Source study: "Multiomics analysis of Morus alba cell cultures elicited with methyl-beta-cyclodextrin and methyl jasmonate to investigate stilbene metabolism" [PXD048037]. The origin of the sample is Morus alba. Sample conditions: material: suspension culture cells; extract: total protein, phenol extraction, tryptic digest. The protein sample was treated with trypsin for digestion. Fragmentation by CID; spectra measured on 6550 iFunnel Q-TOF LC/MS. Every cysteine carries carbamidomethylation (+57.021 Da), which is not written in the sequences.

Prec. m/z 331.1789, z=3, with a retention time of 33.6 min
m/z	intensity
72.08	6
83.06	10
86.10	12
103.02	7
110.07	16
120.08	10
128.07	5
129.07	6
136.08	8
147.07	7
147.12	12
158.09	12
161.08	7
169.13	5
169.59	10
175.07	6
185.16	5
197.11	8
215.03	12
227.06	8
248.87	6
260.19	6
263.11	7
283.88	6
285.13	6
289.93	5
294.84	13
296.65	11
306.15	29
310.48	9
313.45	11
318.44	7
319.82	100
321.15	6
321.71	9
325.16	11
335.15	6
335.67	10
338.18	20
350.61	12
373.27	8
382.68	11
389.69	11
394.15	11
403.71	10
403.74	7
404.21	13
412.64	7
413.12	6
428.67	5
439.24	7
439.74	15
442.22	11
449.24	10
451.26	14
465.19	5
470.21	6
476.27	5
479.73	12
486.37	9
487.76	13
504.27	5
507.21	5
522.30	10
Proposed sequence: NAFHALYR (0.90)
Molecular formula: C46H66N14O11; Calculated monoisotopic mass: 990.5035 Da; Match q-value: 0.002; Source protein: Mitochondrial dicarboxylate/tricarboxylate transporter DTC (L484_019087, W9SZF7); Location: 150-157; Precursor neutral mass: 990.515 Da
Ion assignments: 86.10 [immonium L/I], 110.07 [immonium H], 120.08 [immonium F], 136.08 [immonium Y], 158.09 [a2], 161.08 [y2-NH3 2+], 169.59 [y2 2+], 321.15 [y2-NH3], 325.16 [precursor-H2O 3+], 338.18 [y2], 403.71 [y6 2+], 439.24 [y7 2+], 442.22 [a4], 451.26 [y3], 470.21 [b4], 522.30 [y4]